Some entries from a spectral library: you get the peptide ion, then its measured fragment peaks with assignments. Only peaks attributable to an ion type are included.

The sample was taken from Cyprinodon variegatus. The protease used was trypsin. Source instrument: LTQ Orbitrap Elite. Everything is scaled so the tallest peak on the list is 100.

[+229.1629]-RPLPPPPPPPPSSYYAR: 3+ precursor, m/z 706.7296
136.0753/3.8 (imm(Y))
175.1186/4.1 (y1)
195.1128/4.0 (int. PP)
230.1700/12.5 (cleaved tag)
298.7075/7.4 (b3(2+))
444.2865/43.9 (b6(2+))
568.4097/11.1 (a3)
579.3811/6.4 (b3-NH3)
665.4637/7.1 (a4)
693.4598/35.3 (b4)
790.5129/100.0 (b5)
843.3926/5.3 (y7)
923.4185/5.2 (y8-NH3)
940.4486/19.0 (y8)
984.6192/20.4 (b7)
1037.4963/10.7 (y9)
1134.5557/19.3 (y10)
1231.6040/7.7 (y11)
Conf.: 0.99

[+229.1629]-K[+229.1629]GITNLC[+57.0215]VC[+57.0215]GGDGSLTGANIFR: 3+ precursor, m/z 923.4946
133.0428/11.4 (imm(C(cam)))
175.1190/12.9 (y1)
216.0975/9.1 (int. TN)
230.1697/13.4 (cleaved tag)
322.1863/7.0 (y2)
379.2691/6.7 (b3(2+))
778.4175/11.7 (y7)
858.5778/21.5 (b4)
972.6161/100.0 (b5)
1035.5603/27.4 (y10)
1057.7114/50.7 (a6)
1085.7050/45.3 (b6)
1217.7434/68.8 (a7)
1245.7306/25.1 (b7)
1264.6155/12.8 (y13)
1424.6382/27.1 (y14)
1683.7334/7.1 (y16)
Conf.: 0.99

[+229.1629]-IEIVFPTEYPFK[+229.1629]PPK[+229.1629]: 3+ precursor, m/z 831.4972
230.1705/100.0 (cleaved tag)
343.2553/14.1 (b1)
376.2766/27.7 (y1)
472.2949/41.2 (b2)
473.3293/18.2 (y2)
557.3880/15.3 (a3)
570.3801/70.7 (y3)
585.3803/56.8 (b3)
684.4485/35.7 (b4)
Conf.: 0.99